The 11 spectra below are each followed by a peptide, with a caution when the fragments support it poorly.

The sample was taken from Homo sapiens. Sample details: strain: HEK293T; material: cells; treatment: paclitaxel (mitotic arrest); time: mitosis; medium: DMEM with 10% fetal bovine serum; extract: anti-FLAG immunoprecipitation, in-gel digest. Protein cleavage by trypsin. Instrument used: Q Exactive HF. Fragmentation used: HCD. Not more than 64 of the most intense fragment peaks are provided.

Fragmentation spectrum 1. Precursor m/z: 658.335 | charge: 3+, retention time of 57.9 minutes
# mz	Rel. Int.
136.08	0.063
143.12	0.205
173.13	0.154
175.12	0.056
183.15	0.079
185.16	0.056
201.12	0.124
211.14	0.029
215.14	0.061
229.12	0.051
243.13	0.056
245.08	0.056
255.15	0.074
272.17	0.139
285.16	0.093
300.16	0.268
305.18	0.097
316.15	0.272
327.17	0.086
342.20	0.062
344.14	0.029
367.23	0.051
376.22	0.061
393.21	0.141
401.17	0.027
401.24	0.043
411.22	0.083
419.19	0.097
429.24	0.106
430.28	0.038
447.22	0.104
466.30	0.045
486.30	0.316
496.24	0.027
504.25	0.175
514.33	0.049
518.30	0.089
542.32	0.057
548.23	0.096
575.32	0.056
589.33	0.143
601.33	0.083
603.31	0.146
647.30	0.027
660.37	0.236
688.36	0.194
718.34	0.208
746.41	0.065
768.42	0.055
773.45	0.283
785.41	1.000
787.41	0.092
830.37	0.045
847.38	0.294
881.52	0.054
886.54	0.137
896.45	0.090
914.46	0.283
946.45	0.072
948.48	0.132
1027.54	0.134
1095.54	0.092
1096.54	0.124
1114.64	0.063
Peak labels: 175.12 y1 +R | 272.17 y2 +P | 486.30 y4 +TL | 601.33 y5 +D | 688.36 y6 +S | 785.41 y7 +P | 393.21 y7^2+ | 914.46 y8 +E | 1027.54 y9 +I | 300.16 b2 +[Carbamidomethyl]-IE | 504.25 b4 +FG | 603.31 b5 +V | 718.34 b6 +D | 847.38 b7 +E | 946.45 b8 +V | 255.15 y2-17 | 896.45 y8-18 | 143.12 a1 | 575.32 a5 | 183.15 internal LP-28 | 201.12 internal EV-28 | 211.14 internal LP | 215.14 internal TL | 229.12 internal EV | 243.13 internal IE | 245.08 internal DE | 342.20 internal EVI | 344.14 internal VDE | 401.17 internal GVDE | 419.19 internal FGVD
Possible sequences: {"[Carbamidomethyl]-IEFGVDEVIEPSDTLPR": 0.70, "another sequence or form": 0.30}
Measured neutral mass: 1971.983 Da

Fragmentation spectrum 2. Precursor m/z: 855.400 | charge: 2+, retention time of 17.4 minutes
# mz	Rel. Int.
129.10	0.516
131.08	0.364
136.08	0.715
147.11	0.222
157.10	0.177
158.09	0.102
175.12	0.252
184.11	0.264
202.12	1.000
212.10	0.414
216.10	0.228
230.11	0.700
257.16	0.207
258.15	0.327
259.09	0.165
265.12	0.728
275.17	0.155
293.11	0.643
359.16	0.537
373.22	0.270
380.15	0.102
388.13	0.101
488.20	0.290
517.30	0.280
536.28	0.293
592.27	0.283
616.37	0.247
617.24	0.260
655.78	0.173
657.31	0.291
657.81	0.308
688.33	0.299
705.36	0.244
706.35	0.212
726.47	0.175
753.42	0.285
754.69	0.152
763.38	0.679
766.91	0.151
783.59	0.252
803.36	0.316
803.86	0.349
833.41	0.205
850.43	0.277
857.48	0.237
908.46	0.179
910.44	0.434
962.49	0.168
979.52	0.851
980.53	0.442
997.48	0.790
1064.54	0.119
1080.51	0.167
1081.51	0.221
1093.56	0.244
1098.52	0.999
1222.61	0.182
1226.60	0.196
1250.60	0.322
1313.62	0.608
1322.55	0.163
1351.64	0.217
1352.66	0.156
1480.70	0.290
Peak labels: 147.11 y1 +K | 275.17 y2 +Q | 517.30 y4 +EI | 616.37 y5 +V | 753.42 y6 +H | 979.52 y8 +PE | 1093.56 y9 +N | 1222.61 y10 +E | 1351.64 y11 +E | 1480.70 y12 +E | 230.11 b2 +[Carbamidomethyl]-TA | 359.16 b3 +E | 488.20 b4 +E | 617.24 b5 +E | 1322.55 b11 | 129.10 y1-18 | 257.16 y2-18 | 258.15 y2-17 | 962.49 y8-17 | 212.10 b2-18 | 131.08 a1 | 202.12 a2 | 388.13 internal EEE | 592.27 internal PEHVE | 705.36 internal PEHVEI
Possible sequences: {"[Carbamidomethyl]-TAEEENPEHVEIQK": 0.70, "another sequence or form": 0.30}
Measured neutral mass: 1708.785 Da

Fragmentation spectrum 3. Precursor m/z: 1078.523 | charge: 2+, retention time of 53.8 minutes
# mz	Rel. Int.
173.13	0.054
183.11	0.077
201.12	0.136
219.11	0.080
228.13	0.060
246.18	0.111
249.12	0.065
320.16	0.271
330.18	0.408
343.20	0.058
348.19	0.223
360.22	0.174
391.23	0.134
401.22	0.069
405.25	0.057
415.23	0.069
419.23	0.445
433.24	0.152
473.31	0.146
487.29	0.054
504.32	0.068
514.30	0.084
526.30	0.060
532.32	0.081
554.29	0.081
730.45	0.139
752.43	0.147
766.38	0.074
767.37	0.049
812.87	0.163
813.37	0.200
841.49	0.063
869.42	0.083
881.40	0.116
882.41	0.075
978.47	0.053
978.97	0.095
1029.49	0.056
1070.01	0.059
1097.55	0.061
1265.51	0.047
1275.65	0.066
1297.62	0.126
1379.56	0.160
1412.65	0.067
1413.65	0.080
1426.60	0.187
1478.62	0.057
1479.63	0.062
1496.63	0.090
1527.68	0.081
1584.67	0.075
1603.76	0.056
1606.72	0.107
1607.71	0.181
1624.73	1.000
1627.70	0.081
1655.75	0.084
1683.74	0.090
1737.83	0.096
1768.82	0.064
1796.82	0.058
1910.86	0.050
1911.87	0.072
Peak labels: 246.18 y2 +VK | 360.22 y3 +N | 473.31 y4 +L | 730.45 y7 +TGV | 1275.65 y12 | 1624.73 y15 +PD[Cation:Na]D | 812.87 y15^2+ | 1737.83 y16 +L | 869.42 y16^2+ | 978.47 y18^2+ +FA | 201.12 b2 +VT | 348.19 b3 +F | 419.23 b4 +A | 532.32 b5 +L | 766.38 b7 +PD[Cation:Na] | 881.40 b8 +D | 1426.60 b13 | 1527.68 b14 +T | 1584.67 b15 +G | 1683.74 b16 +V | 1796.82 b17 +L | 1910.86 b18 +N | 343.20 y3-17 | 1606.72 y15-18 | 1607.71 y15-17 | 183.11 b2-18 | 330.18 b3-18 | 401.22 b4-18 | 514.30 b5-18 | 173.13 a2 | 391.23 a4 | 504.32 a5 | 1655.75 a16 | 1768.82 a17 | 1070.01 precursor-17^2+ | 219.11 internal FA | 228.13 internal LN | 249.12 internal TF | 320.16 internal TFA | 433.24 internal TFAL | 813.37 y15^2+ M+1 | 1911.87 b18 M+1
Possible sequences: {"VTFALPDDAETEDTGVLNVK and a sodium ion in place of a proton (+21.982 Da), position not fixed by the fragments": 0.90}
Measured neutral mass: 2155.031 Da

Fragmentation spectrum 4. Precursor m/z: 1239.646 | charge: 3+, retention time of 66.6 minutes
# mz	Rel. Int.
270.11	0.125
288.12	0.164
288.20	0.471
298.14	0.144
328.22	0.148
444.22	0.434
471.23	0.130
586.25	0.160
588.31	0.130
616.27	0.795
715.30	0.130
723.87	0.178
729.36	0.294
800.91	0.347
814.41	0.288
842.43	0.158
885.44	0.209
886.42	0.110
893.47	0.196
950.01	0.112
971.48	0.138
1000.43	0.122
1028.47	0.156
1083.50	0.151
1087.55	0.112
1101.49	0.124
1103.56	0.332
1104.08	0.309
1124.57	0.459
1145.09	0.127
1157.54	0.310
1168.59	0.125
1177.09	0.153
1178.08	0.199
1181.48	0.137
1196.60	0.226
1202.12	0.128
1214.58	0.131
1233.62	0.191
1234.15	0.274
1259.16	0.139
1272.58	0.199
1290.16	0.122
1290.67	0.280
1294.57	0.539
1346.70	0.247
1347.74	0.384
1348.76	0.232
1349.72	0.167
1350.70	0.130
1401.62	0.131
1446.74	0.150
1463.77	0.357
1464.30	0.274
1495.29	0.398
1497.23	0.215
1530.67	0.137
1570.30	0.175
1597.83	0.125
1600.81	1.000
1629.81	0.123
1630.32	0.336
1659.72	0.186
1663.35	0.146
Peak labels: 288.20 y2 +LR | 588.31 y5 +GQD | 814.41 y7 +PE | 885.44 y8 +A | 1124.57 y11 +PAA | 1446.74 y14 +PPQ | 723.87 y14^2+ | 1600.81 y16 +PG | 800.91 y16^2+ | 893.47 y18^2+ +GK | 950.01 y19^2+ +L | 1103.56 y22^2+ +GSY | 1177.09 y23^2+ +M[Oxidation] | 1233.62 y24^2+ +L | 1290.16 y25^2+ +L | 1346.70 y26^2+ +L | 1495.29 y29^2+ +PAE | 1629.81 y32^2+ +GPD | 328.22 b3 +TLL | 1145.09 y23-64^2+ | 1597.83 y32-64^2+ | 270.11 internal GPD | 298.14 internal PAE | 1290.67 y25^2+ M+1 | 1630.32 y32^2+ M+1
Possible sequences: {"TLLEGPDPAELLLM[Oxidation]GSYLGKPGPPQPAAAPEGQDLR via the M+2 peak": 0.90}
Modifications: oxidation on M14 | Measured neutral mass: 3715.916 Da (M+2 peak)

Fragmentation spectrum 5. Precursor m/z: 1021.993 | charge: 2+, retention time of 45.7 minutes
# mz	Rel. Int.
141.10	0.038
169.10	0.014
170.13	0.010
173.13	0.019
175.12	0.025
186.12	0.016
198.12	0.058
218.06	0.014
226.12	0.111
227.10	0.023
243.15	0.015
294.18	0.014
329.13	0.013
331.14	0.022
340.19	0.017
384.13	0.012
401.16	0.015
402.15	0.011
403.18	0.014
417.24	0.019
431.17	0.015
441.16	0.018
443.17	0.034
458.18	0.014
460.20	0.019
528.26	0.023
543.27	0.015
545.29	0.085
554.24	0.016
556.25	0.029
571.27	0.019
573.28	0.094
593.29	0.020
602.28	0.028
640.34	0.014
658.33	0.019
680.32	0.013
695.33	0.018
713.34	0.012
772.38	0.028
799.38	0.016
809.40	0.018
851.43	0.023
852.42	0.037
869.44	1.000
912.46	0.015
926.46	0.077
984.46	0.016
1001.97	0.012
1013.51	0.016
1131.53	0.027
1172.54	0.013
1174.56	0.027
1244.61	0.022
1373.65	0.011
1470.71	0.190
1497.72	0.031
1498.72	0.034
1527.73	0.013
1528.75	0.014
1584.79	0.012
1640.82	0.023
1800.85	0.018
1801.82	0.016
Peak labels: 175.12 y1 +R | 417.24 y3 +LE | 772.38 y6 +PEE | 869.44 y7 +P | 984.46 y8 +D | 1131.53 y9 +F | 1244.61 y10 +I | 1373.65 y11 +E | 1470.71 y12 +P | 1640.82 y14 +GL | 1800.85 y15 +C[Carbamidomethyl] | 243.15 b2 +[Carbamidomethyl]-GK | 403.18 b3 +C[Carbamidomethyl] | 460.20 b4 +G | 573.28 b5 +L | 799.38 b7 +PE | 912.46 b8 +I | 1174.56 b10 +FD | 1497.72 b13 +PPE | 851.43 y7-18 | 852.42 y7-17 | 226.12 b2-17 | 443.17 b4-17 | 556.25 b5-17 | 545.29 a5 | 218.06 internal C[Carbamidomethyl]G | 227.10 internal PE | 331.14 internal C[Carbamidomethyl]GL | 340.19 internal LPE | 602.28 internal PEIFD | 695.33 internal PPEELE | 1498.72 b13 M+1
Possible sequences: {"[Carbamidomethyl]-GKC[Carbamidomethyl]GLPEIFDPPEELER": 0.45, "GK[Carbamidomethyl]C[Carbamidomethyl]GLPEIFDPPEELER": 0.30, "another sequence or form": 0.25}
The peaks do not settle the modification site.
Measured neutral mass: 2041.971 Da

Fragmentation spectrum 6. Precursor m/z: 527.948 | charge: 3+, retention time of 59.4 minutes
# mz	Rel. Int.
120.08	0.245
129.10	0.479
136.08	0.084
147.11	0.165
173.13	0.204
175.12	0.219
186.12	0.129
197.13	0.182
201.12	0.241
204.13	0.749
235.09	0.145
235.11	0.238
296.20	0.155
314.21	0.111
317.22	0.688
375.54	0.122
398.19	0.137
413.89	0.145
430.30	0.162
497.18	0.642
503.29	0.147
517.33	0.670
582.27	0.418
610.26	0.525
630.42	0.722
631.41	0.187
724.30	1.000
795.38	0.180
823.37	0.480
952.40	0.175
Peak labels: 147.11 y1 +K | 204.13 y2 +G | 317.22 y3 +L | 430.30 y4 +L | 517.33 y5 +S | 630.42 y6 +L | 497.18 b4 | 610.26 b5 +I | 724.30 b6 +N | 823.37 b7 +V | 952.40 b8 +E | 129.10 y1-18 | 186.12 y2-18 | 235.11 a2 | 795.38 a7 | 173.13 internal LS-28 | 201.12 internal LS | 296.20 internal LSL-18 | 314.21 internal LSL | 120.08 immonium F
Possible sequences: {"DFN[Ammonia-loss]HINVELSLLGK": 0.70, "another sequence or form": 0.30}
Measured neutral mass: 1580.822 Da

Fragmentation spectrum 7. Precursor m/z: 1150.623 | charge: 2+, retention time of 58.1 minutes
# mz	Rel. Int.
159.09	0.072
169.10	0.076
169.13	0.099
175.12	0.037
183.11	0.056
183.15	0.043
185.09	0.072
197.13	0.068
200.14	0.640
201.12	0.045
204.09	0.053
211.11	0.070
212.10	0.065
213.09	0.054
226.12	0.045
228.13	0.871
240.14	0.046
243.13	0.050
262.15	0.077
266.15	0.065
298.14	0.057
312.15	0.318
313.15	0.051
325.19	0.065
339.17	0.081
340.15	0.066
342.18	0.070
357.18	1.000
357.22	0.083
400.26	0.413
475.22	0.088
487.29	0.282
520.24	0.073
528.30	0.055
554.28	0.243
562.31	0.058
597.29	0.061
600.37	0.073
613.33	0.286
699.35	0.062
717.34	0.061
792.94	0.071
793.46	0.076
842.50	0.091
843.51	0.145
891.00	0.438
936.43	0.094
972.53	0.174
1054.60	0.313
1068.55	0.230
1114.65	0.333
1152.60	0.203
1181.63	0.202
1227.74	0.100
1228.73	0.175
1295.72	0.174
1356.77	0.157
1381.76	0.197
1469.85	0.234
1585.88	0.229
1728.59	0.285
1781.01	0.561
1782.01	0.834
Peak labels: 400.26 y4 | 487.29 y5 +S | 600.37 y6 +L | 842.50 y8 +EL | 1114.65 y10 +SK[Carbamidomethyl] | 1227.74 y11 +I | 1356.77 y12 +E | 1469.85 y13 +L | 792.94 y14^2+ +D | 1781.01 y16 +PV | 891.00 y16^2+ | 972.53 y17^2+ +Y | 228.13 b2 +NI | 357.18 b3 +E | 520.24 b4 +Y | 211.11 b2-17 | 339.17 b3-18 | 340.15 b3-17 | 1068.55 b19-18^2+ | 200.14 a2 | 169.13 internal PV-28 | 183.11 internal IS-18 | 185.09 internal SP | 197.13 internal PV | 201.12 internal IS | 243.13 internal IE | 312.15 internal PVD | 475.22 internal YPVD | 554.28 internal PVDLE | 1782.01 y16 M+1
Possible sequences: {"NIEYPVDLEISK[Carbamidomethyl]ELLSPGVK": 0.70, "another sequence or form": 0.30}
Measured neutral mass: 2299.231 Da

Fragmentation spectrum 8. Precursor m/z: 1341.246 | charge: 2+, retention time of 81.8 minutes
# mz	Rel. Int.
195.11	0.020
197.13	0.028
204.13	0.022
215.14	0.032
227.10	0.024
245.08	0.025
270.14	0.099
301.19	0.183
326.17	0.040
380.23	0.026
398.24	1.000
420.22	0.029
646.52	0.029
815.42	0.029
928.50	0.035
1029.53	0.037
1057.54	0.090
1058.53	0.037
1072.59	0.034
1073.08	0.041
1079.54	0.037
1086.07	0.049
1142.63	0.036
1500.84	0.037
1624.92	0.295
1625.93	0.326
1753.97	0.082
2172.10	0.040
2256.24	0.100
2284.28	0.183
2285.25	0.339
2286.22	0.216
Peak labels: 204.13 y2 +GK | 301.19 y3 +P | 398.24 y4 +P | 1624.92 y15 | 1753.97 y16 +E | 215.14 b2 +LT | 815.42 b7 | 928.50 b8 +L | 1057.54 b9 +E | 1029.53 b18^2+ | 1086.07 b19^2+ +I | 1142.63 b20^2+ +I | 380.23 y4-18 | 197.13 b2-18 | 326.17 b3-18 | 195.11 internal PP | 227.10 internal EP | 245.08 internal DE | 1625.93 y15 M+1
Possible sequences: {"LTEVKDELEPLLELVEQGIIPPGK with a sodium ion in place of a proton (+21.982 Da); the site is not settled": 0.40, "another sequence or form": 0.60}
Measured neutral mass: 2680.477 Da

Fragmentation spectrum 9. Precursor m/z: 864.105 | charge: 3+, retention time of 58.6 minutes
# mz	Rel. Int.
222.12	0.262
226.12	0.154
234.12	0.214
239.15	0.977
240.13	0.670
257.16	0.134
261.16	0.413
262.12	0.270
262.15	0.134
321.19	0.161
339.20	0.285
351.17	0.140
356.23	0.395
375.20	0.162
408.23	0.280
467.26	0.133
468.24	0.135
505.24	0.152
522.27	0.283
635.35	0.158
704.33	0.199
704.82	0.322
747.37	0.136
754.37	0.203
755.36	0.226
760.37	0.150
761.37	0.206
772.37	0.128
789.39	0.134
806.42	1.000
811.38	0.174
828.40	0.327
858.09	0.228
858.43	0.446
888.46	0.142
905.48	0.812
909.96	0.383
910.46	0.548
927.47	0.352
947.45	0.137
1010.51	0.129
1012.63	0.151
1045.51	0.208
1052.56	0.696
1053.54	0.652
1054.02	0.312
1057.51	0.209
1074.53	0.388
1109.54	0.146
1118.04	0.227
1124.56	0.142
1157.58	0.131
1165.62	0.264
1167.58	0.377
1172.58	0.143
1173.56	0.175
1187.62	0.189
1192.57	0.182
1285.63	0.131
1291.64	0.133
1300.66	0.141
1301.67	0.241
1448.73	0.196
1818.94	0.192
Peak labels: nothing assigned
Possible sequences: unassigned
Measured neutral mass: 2589.293 Da

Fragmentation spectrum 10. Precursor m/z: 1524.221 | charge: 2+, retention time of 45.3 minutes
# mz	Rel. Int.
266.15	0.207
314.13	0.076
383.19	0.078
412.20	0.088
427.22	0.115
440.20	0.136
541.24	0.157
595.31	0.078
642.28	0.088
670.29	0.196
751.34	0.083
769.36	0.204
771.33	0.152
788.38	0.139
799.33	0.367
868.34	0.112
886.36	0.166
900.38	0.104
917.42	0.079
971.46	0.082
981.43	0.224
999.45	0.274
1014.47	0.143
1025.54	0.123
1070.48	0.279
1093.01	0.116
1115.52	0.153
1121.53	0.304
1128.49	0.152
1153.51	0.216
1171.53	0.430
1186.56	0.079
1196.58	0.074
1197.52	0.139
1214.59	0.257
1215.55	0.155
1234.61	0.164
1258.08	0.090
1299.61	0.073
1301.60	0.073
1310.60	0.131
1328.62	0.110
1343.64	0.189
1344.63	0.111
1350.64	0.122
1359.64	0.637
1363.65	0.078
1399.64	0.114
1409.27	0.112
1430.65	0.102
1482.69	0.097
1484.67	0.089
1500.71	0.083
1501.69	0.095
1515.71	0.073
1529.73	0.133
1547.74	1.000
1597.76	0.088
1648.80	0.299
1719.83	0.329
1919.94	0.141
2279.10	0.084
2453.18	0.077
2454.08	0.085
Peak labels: 1121.53 y10 | 1234.61 y11 +I | 1363.65 y12 +E | 1547.74 y14 +PS | 1648.80 y15 +T | 1719.83 y16 +A | 1919.94 y18 +SI | 2279.10 y21 +TEE | 1359.64 y25^2+ | 427.22 b4 | 595.31 b6 +PA | 769.36 b7 +C[Propionamide] | 999.45 b9 +TE | 1128.49 b10 +E | 1328.62 b12 +SI | 1399.64 b13 +A | 1500.71 b14 +T | 1597.76 b15 +P | 1529.73 y14-18 | 1350.64 y25-18^2+ | 751.34 b7-18 | 981.43 b9-18 | 1197.52 b11-18 | 1310.60 b12-18 | 1482.69 b14-18 | 1299.61 b24-17^2+ | 971.46 a9 | 1515.71 precursor-17^2+ | 266.15 internal PPA | 314.13 internal DTP | 440.20 internal PPAC[Propionamide] | 670.29 internal PPAC[Propionamide]TE
Possible sequences: {"IDTPPAC[Propionamide]TEESIATPSEIKTENDTVESV": 0.40, "another sequence or form": 0.60}
Measured neutral mass: 3046.427 Da

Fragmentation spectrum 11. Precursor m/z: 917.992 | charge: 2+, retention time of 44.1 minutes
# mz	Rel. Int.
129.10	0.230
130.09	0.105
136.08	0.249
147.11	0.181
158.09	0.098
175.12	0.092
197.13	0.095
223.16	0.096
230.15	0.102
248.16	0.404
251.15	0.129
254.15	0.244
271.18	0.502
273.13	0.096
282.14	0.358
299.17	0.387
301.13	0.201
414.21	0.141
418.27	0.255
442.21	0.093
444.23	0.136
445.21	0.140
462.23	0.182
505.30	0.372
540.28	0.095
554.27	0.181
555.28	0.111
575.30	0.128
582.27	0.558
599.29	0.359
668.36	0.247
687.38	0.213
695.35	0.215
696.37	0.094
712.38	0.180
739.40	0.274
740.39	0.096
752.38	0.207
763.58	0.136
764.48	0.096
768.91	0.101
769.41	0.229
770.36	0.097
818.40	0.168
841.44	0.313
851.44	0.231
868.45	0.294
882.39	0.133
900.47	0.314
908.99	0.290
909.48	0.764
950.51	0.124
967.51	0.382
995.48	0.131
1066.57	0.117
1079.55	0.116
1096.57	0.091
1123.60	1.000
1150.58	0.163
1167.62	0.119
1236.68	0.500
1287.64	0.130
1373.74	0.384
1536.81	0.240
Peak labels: nothing assigned
Possible sequences: none found
Measured neutral mass: 1833.969 Da